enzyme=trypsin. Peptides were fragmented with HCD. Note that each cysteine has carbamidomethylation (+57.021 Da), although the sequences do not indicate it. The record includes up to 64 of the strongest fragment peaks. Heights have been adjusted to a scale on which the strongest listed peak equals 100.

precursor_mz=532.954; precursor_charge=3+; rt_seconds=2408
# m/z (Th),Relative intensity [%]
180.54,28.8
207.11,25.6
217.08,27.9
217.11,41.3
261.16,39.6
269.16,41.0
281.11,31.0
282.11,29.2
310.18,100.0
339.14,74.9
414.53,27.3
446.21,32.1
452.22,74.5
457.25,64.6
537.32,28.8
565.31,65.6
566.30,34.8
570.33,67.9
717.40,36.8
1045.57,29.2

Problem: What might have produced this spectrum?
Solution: SNHLLLDSFLFYK
P(correct): 0.99

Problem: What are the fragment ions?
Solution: 261.16 internal FL | 310.18 y2 | 339.14 b3 | 452.22 b4 | 457.25 y3 | 565.31 b5 | 570.33 y4 | 717.40 y5

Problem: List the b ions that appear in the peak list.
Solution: b3, b4 and b5.